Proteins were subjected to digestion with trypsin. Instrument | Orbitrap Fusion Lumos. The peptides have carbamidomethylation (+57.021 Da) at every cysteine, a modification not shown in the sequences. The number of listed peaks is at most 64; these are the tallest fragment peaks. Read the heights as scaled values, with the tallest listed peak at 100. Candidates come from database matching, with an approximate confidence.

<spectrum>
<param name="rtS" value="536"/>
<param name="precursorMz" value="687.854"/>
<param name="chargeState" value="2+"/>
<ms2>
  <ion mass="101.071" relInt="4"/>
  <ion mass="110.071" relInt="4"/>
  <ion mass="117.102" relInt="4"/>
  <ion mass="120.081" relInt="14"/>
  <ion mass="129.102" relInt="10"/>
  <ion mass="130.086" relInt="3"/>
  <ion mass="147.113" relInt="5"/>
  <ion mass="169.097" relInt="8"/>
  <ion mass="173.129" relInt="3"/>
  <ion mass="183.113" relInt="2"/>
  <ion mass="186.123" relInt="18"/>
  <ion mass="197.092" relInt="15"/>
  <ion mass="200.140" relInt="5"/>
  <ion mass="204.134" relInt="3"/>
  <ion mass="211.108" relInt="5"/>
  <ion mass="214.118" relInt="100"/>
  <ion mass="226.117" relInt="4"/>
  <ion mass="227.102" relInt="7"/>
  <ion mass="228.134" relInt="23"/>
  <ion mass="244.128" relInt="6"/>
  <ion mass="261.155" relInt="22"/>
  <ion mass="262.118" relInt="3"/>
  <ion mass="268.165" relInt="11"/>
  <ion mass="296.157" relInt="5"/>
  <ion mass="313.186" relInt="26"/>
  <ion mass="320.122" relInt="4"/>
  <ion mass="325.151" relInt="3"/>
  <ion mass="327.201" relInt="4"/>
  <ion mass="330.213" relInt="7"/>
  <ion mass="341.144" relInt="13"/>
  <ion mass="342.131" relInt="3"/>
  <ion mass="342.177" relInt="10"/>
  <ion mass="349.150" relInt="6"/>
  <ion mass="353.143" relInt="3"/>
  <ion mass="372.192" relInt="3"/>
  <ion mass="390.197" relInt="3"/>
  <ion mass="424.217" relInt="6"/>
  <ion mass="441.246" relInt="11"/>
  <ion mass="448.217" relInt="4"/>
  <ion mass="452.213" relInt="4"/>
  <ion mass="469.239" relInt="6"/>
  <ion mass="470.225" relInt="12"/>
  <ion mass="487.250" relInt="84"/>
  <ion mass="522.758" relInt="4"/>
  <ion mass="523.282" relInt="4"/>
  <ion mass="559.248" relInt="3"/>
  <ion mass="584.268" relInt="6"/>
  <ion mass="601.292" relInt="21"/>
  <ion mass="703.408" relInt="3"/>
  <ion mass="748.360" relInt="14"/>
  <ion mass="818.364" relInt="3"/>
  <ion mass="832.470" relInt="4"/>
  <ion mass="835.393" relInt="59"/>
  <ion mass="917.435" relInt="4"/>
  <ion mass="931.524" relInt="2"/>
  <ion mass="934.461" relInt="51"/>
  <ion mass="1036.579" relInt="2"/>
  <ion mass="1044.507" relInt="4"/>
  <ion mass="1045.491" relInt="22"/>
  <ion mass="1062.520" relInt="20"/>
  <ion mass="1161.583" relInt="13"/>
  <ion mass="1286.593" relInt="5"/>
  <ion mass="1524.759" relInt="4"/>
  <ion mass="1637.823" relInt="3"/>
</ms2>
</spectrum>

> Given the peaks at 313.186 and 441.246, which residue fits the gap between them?
The step is 128.060; glutamine (Q) has residue mass 128.059 and matches it.

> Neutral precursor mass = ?
1373.693 Da, where the mass equals 2 times (m/z − 1.00728).

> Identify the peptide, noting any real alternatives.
{"VNVQVSFNPENK": 0.99}

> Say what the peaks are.
- 101.071: imm(Q)
- 120.081: imm(F)
- 129.102: y(1)-H2O
- 130.086: y(1)-NH3
- 147.113: y(1)
- 186.123: a(2)
- 197.092: b(2)-NH3
- 200.140: internal-VQ-CO
- 214.118: b(2)
- 227.102: internal-PE
- 228.134: internal-VQ
- 244.128: y(2)-NH3
- 261.155: y(2)
- 262.118: internal-FN
- 296.157: b(3)-NH3
- 313.186: b(3)
- 327.201: internal-VQV
- 341.144: internal-NPE
- 342.177: internal-NVQ
- 349.150: internal-SFN
- 390.197: y(3)
- 424.217: b(4)-NH3
- 441.246: b(4)
- 448.217: internal-VSFN
- 469.239: y(4)-H2O
- 470.225: y(4)-NH3
- 487.250: y(4)
- 522.758: y(9)-H2O++
- 523.282: b(5)-NH3
- 584.268: y(5)-NH3
- 601.292: y(5)
- 748.360: y(6)
- 818.364: y(7)-NH3
- 835.393: y(7)
- 917.435: y(8)-NH3
- 934.461: y(8)
- 1044.507: y(9)-H2O
- 1045.491: y(9)-NH3
- 1062.520: y(9)
- 1161.583: y(10)

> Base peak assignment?
Peak m/z 214.118 -> b(2): the first 2 residues (VN), charge 1+.

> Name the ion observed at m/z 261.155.
m/z 261.155 is y(2): the last 2 residues (NK), charge 1+.